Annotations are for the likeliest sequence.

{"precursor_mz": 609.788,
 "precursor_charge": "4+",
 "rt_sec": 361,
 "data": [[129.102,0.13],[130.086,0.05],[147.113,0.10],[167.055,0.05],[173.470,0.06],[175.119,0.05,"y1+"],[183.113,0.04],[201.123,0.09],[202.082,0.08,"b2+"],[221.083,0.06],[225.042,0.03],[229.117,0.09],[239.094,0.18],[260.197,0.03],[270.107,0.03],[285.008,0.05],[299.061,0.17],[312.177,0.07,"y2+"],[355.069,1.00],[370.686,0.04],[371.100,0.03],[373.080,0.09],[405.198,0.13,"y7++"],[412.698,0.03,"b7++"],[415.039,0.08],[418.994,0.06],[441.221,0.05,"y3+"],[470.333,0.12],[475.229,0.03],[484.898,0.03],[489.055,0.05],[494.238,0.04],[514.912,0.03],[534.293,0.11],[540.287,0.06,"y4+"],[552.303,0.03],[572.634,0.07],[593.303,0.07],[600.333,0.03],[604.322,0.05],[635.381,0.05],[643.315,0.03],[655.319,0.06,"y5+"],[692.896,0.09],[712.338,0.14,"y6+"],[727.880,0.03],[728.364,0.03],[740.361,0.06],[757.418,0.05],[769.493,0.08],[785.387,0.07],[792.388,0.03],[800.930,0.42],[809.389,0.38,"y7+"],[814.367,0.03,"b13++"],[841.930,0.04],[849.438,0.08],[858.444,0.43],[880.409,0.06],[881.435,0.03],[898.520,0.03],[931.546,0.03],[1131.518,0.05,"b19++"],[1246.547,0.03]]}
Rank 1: SNLKEDHEETK(+114.04)MAPGDVEHR
Confidence: 75%
Alternative assignments: SNLK(+114.04)EDHEETKMAPGDVEHR (confidence 15%)
The doubt is over which residue is modified.
From protein: Sodium-dependent phosphate transporter 1 (Slc20a1, Q61609); Measured neutral mass: 2435.123 Da

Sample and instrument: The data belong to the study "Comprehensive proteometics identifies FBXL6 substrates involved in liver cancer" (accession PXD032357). organism=Mus musculus. The sample: material: liver tissue; health: hepatocellular carcinoma. The peptides result from digestion with trypsin. Precursors were fragmented using HCD; instrument: Orbitrap Fusion.